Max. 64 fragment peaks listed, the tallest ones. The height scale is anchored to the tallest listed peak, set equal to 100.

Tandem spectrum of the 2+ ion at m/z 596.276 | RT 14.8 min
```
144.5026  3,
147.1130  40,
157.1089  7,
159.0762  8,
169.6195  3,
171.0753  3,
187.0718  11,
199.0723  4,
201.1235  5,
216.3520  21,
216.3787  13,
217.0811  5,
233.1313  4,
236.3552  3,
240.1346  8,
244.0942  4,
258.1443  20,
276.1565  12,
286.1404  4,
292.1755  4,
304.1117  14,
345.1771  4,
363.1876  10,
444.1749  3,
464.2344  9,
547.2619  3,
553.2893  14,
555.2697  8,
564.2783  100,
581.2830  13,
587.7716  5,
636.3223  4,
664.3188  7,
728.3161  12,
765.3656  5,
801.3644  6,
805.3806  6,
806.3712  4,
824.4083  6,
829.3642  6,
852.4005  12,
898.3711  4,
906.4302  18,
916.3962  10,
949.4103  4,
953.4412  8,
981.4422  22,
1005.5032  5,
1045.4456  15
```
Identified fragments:
* 147.1130 = y1
* 258.1443 = y2-18
* 276.1565 = y2
* 292.1755 = a2
* 345.1771 = y3-18
* 363.1876 = y3
* 464.2344 = y4
* 553.2893 = a5
* 564.2783 = parent-64(2+)
* 581.2830 = b5
* 587.7716 = parent-17(2+)
* 664.3188 = b6-64
* 728.3161 = b6
* 765.3656 = b7-64
* 829.3642 = b7
* 852.4005 = b8-64
* 916.3962 = b8
* 981.4422 = b9-64
* 1045.4456 = b9
Proposed peptide: RYGGFM[Oxidation]TSEK (prob. 0.99)
Mods: oxidation on M6; Calculated mass: 1190.5390 Da; Matched intensity: 61%; Cleavages seen: 5 of 9; Protein match: Pro-opiomelanocortin (POMC, P01190); Location: 234-243; Order taken from the database: R1-F5

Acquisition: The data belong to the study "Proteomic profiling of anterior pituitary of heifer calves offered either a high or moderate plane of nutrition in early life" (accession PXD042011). The sample is from Bos taurus. Sample conditions: material: anterior pituitary; treatment: high plane of nutrition; time: 21 weeks of age. Proteolysis was carried out with trypsin. The instrument was Q Exactive HF, and the fragmentation method was HCD.